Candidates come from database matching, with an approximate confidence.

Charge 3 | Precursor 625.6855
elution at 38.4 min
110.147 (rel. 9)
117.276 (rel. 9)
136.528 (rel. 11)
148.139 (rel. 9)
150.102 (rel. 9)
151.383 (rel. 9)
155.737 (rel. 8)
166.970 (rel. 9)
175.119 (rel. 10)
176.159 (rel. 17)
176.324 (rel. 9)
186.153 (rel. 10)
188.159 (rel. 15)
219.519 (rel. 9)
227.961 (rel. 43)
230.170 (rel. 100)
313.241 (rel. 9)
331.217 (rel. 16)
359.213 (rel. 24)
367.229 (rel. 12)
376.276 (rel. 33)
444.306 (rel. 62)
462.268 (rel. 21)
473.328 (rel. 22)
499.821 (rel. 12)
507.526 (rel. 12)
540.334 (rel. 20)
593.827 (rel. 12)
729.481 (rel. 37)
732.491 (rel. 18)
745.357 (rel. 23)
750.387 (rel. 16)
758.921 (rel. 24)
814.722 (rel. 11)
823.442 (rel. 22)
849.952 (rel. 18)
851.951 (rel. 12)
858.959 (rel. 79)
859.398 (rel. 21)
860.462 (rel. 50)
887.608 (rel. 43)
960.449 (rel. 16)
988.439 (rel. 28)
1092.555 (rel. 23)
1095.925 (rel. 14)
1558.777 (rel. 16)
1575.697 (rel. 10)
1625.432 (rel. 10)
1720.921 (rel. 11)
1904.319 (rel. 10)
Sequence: [TMT6plex]-EAEGENEPGK[TMT6plex]K[TMT6plex]
Match confidence: 99%
Other possibilities: none close
PTMs: a TMT 6/10/11-plex tag on the N-terminus, a TMT 6/10/11-plex tag on K10 and a TMT 6/10/11-plex tag on K11 | Elemental formula: C72[13C]12H138N17[15N]3O27 | Mass error: -0.4 ppm | Matched intensity: 40% | Bond coverage: 5 of 10 | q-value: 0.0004 | From protein: Ribosome biogenesis regulatory protein (CG32409, A0APD6) | Protein positions: 173-183 | Order taken from the database: A2-E5, P8-K10
Annotation: cleaved tag = 230.17, a1 = 331.22, b1 = 359.21, y1 = 376.28, y4^2 = 444.31, y5-18^2 = 499.82, b5 = 745.36, b10^2 = 750.39, y10^2 = 758.92, b6 = 859.40, y4 = 887.61, a7 = 960.45, b7 = 988.44

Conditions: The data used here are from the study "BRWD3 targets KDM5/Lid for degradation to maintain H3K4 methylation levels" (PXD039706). The biological material was derived from Drosophila melanogaster. Experimental condition: material: embryos; time: 18-24 h after egg laying; extract: anti-HA immunoprecipitation; mixed conditions: BRWD3-HA IP and Oregon-R control IP, 3 replicates each. Enzymatic digestion was performed using trypsin. Tandem mass spectra were obtained on Orbitrap Fusion by means of HCD fragmentation.